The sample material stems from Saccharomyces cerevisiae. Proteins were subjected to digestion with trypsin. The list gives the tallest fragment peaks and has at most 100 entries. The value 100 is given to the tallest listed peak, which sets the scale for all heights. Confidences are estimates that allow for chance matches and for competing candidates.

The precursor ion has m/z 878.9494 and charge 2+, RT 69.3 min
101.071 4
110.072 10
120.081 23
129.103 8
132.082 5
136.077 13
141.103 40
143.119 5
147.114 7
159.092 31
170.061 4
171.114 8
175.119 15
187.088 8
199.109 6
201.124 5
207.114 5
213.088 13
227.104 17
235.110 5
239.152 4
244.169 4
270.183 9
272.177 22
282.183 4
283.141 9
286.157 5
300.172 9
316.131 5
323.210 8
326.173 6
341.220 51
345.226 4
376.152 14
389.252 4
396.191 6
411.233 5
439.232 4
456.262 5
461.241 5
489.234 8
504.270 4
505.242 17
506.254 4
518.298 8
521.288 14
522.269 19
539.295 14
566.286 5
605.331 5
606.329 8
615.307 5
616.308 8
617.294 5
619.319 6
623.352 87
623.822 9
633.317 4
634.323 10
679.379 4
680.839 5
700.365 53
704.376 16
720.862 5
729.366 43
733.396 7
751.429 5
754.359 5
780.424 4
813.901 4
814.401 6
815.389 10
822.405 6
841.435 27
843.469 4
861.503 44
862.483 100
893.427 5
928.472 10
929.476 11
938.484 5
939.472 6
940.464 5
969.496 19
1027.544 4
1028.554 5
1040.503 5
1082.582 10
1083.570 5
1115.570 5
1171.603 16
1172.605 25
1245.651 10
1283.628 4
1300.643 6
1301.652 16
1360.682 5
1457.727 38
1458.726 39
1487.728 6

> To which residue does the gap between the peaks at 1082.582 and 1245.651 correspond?
Here the gap is 163.069, a match for tyrosine (Y) with its residue mass of 163.063.

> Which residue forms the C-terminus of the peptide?
R = arginine.

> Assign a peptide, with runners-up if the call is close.
1. IWPDYLQHWETLR	90%

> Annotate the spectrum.
101.071 [imm. Q] | 110.072 [imm. H] | 136.077 [imm. Y] | 159.092 [imm. W] | 175.119 [y1+] | 272.177 [a2+] | 300.172 [b2+] | 376.152 [internal-PDY] | 389.252 [y3+] | 489.234 [internal-PDYL] | 518.298 [y4+] | 617.294 [internal-PDYLQ] | 680.839 [y10++] | 704.376 [y5+] | 729.366 [y11++] | 754.359 [internal-PDYLQH] | 822.405 [y12++] | 841.435 [y6+] | 969.496 [y7+] | 1082.582 [y8+] | 1245.651 [y9+] | 1360.682 [y10+] | 1457.727 [y11+] | 1458.726 [y11+ 13C]

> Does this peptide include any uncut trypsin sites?
It has none.

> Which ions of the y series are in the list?
y1, y3, y4, y5, y6, y7, y8, y9, y10, y11 and y12.